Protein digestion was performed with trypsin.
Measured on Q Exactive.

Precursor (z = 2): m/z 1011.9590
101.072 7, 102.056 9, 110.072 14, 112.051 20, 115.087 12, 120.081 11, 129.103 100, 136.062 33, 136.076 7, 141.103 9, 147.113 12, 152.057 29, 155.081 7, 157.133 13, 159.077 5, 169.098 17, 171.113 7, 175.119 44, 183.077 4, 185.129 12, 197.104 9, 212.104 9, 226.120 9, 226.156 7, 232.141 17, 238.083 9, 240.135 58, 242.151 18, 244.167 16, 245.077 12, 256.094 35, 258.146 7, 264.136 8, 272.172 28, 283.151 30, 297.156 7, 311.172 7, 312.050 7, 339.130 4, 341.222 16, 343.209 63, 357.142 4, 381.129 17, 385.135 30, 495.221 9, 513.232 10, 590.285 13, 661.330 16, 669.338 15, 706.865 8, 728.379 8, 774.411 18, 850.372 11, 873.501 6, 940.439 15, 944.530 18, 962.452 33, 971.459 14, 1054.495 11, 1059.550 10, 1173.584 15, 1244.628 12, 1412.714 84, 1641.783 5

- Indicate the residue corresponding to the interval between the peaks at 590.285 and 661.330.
  The match is alanine (A): gap 71.045, residue mass 71.037.

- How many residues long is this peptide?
  Peptide length = 20 residues.

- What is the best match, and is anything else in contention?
  S(+79.97)ADEKPAANDAVLASAAEGR (0.99)

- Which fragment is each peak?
  y(1)+ +R (175.119), y(2)+ +G (232.141), y(6)+ (590.285), y(7)+ +A (661.330), y(8)+ +L (774.411), y(10)+ +AV (944.530), y(11)+ +D (1059.550), y(12)+ +N (1173.584), y(13)+ +A (1244.628), y(15)+ +PA (1412.714), y(15)++ (706.865), b(3)-H3PO4+ (256.094), b(4)-H3PO4+ (385.135), b(5)-H3PO4+ (513.232), int PAA (240.135), immonium E (102.056)

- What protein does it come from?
  Grp1p (NCU07735, Q7S8Q6), residues 33 to 52.

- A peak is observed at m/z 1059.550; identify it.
  The ion y(11)+ gives the peak at m/z 1059.550; it corresponds to the last 11 residues (DAVLASAAEGR), charge 1+.

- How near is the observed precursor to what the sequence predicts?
  The mass error is -1.0 ppm, as the calculated m/z is 1011.9600.